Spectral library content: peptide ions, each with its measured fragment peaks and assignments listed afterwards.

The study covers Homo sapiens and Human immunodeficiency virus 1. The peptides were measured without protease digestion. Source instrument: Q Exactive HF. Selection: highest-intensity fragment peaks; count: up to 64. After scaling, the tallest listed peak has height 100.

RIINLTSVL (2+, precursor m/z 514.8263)
72.081 100 imm V
74.060 8 imm T
75.044 26
84.081 14
86.096 89 imm L/I
110.071 4
113.060 9
115.087 3
120.081 19
129.055 4
129.091 25
129.102 16
131.070 35
132.102 32 y1
136.076 4
145.122 14
147.102 25
149.081 20
153.066 4
159.113 9 int SV-CO
166.087 4
167.081 3
169.133 6
171.077 3
173.081 4
173.129 3
185.118 5
187.097 7
187.108 9 int SV
197.129 7
201.124 4
202.108 3
203.128 11
205.107 10
221.139 7
223.118 3
231.171 17 y2
243.147 6
259.154 4
277.165 4
328.223 5
383.277 4 b3
415.718 4
497.320 35 b4
570.267 4
582.409 5 a5
588.278 4
610.404 27 b5
657.337 3
667.318 4
685.331 9
693.441 17 b6-H2O
701.362 10
711.452 11 b6
745.435 3
762.460 26
770.420 4
770.488 4 a7
780.473 64 b7-H2O
798.414 5
798.484 25 b7
869.557 7 a8
897.552 9 b8
1029.474 3
Confidence in the match: 0.99